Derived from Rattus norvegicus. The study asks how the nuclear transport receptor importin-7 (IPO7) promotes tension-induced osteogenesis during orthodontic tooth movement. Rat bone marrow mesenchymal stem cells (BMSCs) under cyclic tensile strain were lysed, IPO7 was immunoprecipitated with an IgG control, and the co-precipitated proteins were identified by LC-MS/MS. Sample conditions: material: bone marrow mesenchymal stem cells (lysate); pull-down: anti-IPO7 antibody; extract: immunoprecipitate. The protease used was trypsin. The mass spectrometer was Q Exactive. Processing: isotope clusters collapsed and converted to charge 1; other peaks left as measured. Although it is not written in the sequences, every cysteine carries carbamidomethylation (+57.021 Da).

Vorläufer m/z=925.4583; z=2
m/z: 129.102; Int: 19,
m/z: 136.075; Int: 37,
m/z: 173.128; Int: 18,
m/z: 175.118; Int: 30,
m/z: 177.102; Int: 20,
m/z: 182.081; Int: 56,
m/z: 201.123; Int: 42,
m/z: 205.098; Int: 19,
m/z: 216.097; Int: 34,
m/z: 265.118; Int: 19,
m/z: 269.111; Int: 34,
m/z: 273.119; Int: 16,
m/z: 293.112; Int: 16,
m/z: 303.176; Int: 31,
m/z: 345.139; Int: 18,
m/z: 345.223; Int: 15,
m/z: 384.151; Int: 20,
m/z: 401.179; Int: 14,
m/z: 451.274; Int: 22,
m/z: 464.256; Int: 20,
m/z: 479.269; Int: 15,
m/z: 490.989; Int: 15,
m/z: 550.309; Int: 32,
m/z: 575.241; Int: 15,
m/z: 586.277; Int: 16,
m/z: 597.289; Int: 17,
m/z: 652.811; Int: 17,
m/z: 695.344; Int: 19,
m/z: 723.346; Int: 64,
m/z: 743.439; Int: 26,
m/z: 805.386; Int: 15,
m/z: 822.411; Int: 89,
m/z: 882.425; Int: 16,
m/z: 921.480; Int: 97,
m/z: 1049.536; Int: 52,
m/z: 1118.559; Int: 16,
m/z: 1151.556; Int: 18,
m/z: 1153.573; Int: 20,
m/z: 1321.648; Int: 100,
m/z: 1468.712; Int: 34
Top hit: SEQLQHVVQSQGFISY [firm, 99%]
PTMs: none
Formula: C82H124N22O27
Calculated monoisotopic mass: 1848.9006 Da
Share of listed intensity explained: 69%
Backbone bonds with an ion: 10 of 15
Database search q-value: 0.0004
Observed mass: 1848.902 Da
Specificity: one end was not made by the enzyme
Fragment ions:
m/z: 129.102; Int: 19 (none),
m/z: 136.075; Int: 37 (immonium Y),
m/z: 173.128; Int: 18 (internal-IS-CO),
m/z: 175.118; Int: 30 (none),
m/z: 177.102; Int: 20 (internal-GF-CO),
m/z: 182.081; Int: 56 (y1),
m/z: 201.123; Int: 42 (internal-IS),
m/z: 205.098; Int: 19 (internal-GF),
m/z: 216.097; Int: 34 (internal-QS),
m/z: 265.118; Int: 19 (none),
m/z: 269.111; Int: 34 (y2),
m/z: 273.119; Int: 16 (internal-SQG),
m/z: 293.112; Int: 16 (none),
m/z: 303.176; Int: 31 (none),
m/z: 345.139; Int: 18 (b3),
m/z: 345.223; Int: 15 (none),
m/z: 384.151; Int: 20 (none),
m/z: 401.179; Int: 14 (internal-QSQG),
m/z: 451.274; Int: 22 (none),
m/z: 464.256; Int: 20 (none),
m/z: 479.269; Int: 15 (none),
m/z: 490.989; Int: 15 (none),
m/z: 550.309; Int: 32 (none),
m/z: 575.241; Int: 15 (none),
m/z: 586.277; Int: 16 (b5),
m/z: 597.289; Int: 17 (none),
m/z: 652.811; Int: 17 (b12-NH3++),
m/z: 695.344; Int: 19 (a6),
m/z: 723.346; Int: 64 (b6),
m/z: 743.439; Int: 26 (none),
m/z: 805.386; Int: 15 (b7-NH3),
m/z: 822.411; Int: 89 (b7),
m/z: 882.425; Int: 16 (none),
m/z: 921.480; Int: 97 (b8),
m/z: 1049.536; Int: 52 (b9),
m/z: 1118.559; Int: 16 (b10-H2O),
m/z: 1151.556; Int: 18 (none),
m/z: 1153.573; Int: 20 (none),
m/z: 1321.648; Int: 100 (b12),
m/z: 1468.712; Int: 34 (b13)